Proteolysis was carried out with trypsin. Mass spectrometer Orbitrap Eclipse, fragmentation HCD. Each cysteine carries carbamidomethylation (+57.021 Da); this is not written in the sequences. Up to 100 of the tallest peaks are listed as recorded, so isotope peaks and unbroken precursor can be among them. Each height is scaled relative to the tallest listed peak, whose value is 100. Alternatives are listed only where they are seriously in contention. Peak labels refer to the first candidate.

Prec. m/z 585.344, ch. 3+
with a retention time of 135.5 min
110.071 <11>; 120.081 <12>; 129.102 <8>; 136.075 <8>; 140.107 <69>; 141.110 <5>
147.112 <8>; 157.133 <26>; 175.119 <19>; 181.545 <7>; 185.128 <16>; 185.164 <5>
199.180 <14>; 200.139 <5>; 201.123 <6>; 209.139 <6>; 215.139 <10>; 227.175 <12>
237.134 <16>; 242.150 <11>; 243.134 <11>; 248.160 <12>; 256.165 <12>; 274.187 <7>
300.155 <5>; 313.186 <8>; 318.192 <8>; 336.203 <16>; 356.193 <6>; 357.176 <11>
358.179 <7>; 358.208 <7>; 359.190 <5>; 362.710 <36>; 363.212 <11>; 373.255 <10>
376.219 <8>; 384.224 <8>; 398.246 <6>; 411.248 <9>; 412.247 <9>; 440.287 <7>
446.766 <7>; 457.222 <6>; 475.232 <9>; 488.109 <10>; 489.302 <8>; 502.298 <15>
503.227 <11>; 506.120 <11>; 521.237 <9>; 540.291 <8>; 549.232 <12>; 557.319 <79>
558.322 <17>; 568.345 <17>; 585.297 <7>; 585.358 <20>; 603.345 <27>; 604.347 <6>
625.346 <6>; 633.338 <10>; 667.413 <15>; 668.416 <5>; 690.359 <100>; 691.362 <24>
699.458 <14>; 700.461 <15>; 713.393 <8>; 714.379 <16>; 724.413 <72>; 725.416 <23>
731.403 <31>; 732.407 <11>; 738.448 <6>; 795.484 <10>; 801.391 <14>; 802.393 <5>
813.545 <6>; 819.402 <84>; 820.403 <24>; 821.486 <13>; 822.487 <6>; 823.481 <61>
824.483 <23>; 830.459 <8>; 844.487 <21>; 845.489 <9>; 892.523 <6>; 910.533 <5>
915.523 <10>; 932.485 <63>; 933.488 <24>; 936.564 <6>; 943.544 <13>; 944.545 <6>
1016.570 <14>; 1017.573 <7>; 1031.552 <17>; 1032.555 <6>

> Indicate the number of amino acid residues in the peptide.
It contains 16 residues.

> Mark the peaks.
129.102 (y1-H2O), 147.112 (y1), 157.133 (a2), 185.128 (b2), 248.160 (y2), 256.165 (b3), 313.186 (internal-ALQ), 356.193 (internal-LQN), 358.208 (y3-H2O), 359.190 (y3-NH3), 376.219 (y3), 384.224 (internal-AK[Propionyl]Q), 411.248 (b8-H2O^2), 440.287 (b4), 446.766 (b9-H2O^2), 489.302 (y4), 568.345 (b5), 603.345 (y5), 604.347 (y5+i), 667.413 (b6), 668.416 (b6+i), 713.393 (y6-H2O), 714.379 (y6-NH3), 731.403 (y6), 732.407 (y6+i), 738.448 (b7), 821.486 (b8-H2O), 822.487 (b8-H2O+i), 844.487 (y7), 845.489 (y7+i), 892.523 (b9-H2O), 910.533 (b9), 915.523 (y8), 1016.570 (y9), 1017.573 (y9+i)

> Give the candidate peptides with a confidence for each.
ALAK[Propionyl]QVATALQNLQTK [90%]

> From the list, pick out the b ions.
b2, b3, b4, b5, b6, b7 and b9.

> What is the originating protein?
Vinculin (VCL, P18206, Homo sapiens), residues 461 to 476.